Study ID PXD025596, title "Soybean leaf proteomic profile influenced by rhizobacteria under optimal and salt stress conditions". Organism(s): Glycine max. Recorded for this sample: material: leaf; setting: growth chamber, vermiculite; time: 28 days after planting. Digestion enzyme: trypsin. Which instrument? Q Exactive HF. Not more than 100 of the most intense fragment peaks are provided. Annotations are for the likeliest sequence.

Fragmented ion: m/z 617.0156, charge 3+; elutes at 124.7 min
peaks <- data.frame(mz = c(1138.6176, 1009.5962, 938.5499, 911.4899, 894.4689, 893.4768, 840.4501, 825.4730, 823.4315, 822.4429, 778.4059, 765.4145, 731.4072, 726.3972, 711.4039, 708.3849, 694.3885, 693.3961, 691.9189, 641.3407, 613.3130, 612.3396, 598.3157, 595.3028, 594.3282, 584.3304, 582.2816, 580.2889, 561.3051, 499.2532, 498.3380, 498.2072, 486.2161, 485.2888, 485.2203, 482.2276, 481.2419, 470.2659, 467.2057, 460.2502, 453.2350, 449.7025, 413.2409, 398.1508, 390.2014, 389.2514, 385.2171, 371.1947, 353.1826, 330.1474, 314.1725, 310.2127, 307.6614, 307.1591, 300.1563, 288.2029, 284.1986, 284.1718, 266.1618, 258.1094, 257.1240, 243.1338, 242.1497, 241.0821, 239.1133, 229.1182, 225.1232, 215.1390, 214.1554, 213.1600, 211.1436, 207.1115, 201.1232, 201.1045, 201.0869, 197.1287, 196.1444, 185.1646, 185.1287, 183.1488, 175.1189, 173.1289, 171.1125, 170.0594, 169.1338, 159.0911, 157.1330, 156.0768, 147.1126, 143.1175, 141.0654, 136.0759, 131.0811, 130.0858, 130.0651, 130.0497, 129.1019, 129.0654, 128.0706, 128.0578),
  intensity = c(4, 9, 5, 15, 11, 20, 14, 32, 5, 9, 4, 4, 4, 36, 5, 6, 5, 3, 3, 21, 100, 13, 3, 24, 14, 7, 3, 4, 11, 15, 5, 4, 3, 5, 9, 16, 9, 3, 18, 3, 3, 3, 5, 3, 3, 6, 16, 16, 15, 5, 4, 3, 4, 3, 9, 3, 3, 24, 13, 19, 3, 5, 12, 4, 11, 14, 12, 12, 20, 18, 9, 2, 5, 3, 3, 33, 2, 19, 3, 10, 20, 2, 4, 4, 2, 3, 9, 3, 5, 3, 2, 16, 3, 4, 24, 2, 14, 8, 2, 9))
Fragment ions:
147.1126	y1
284.1718	y2
385.2171	y3
613.3130	y5
307.1591	y5^2
726.3972	y6
825.4730	y7
413.2409	y7^2
938.5499	y8
1009.5962	y9
1138.6176	y10
242.1497	b2
499.2532	b4
612.3396	b5
711.4039	b6
840.4501	b7
911.4899	b8
129.1019	y1-H2O
130.0858	y1-NH3
266.1618	y2-H2O
708.3849	y6-H2O
561.3051	y10-NH3^2
731.4072	y13-H2O^2
225.1232	b2-NH3
353.1826	b3-NH3
481.2419	b4-H2O
482.2276	b4-NH3
594.3282	b5-H2O
595.3028	b5-NH3
693.3961	b6-H2O
694.3885	b6-NH3
822.4429	b7-H2O
823.4315	b7-NH3
893.4768	b8-H2O
894.4689	b8-NH3
214.1554	a2
157.1330	internal AI-CO
183.1488	internal LP-CO
185.1287	internal AI
185.1646	internal LV-CO
201.0869	internal EA
201.1232	internal VE-CO
211.1436	internal LP
213.1600	internal LV
215.1390	internal EL-CO
229.1182	internal VE
239.1133	internal TH
243.1338	internal EL
258.1094	internal QE
284.1986	internal AIV
300.1563	internal VEA
310.2127	internal VLP
314.1725	internal EAI
330.1474	internal PMT
371.1947	internal IQE
467.2057	internal PMTH
Ranking:
- QIQELVEAIVLPMTHK	99%
Molecular formula: C83H141N21O24S | Mass error: +3.8 ppm | Matched intensity: 74% | Bond coverage: 12 of 15 | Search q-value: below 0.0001 | Measured neutral mass: 1848.025 Da | Stretches of unproven order: Q1-I2, Q3-E4, P12-M13